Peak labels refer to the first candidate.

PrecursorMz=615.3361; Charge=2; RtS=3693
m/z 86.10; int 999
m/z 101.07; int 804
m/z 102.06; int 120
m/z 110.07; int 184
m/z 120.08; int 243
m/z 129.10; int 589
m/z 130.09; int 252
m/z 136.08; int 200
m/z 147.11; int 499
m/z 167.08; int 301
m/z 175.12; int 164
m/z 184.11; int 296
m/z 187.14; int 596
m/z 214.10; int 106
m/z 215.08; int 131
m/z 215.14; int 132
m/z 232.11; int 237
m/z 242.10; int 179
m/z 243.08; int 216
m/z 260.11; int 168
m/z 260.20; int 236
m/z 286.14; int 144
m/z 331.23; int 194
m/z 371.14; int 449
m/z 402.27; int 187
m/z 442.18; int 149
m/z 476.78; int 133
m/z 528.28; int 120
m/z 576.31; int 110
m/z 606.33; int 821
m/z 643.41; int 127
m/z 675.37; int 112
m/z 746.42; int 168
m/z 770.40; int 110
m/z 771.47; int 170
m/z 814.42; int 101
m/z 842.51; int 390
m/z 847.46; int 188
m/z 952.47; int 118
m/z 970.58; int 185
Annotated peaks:
147.11 y1
260.20 y2
331.23 y3
402.27 y4
643.41 y6
771.47 y7
842.51 y8
260.11 b2
129.10 y1-H2O
130.09 y1-NH3
242.10 b2-H2O
243.08 b2-NH3
371.14 b3-NH3
442.18 b4-NH3
952.47 b9-H2O
101.07 a1
232.11 a2
606.33 prec-H2O 2+
86.10 L/I immonium
Leading candidate: QMQAQQLAALK, 0.99
Theoretical neutral mass: 1228.6598 Da
Mass error: -1.7 ppm
Share of listed intensity explained: 64%
Cleavages seen: 8 of 10
Protein: ATP synthase F1 subunit epsilon (NEMVEDRAFT_v1g247074, A7SS84)
Residues: 69-79
Observed mass: 1228.658 Da
Stretches of unproven order: Q1-M2, Q6-L7

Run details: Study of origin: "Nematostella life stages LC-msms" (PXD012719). The specimen is from Nematostella vectensis. The digesting enzyme was trypsin. The measurements used Q Exactive as the mass spectrometer and HCD for fragmentation.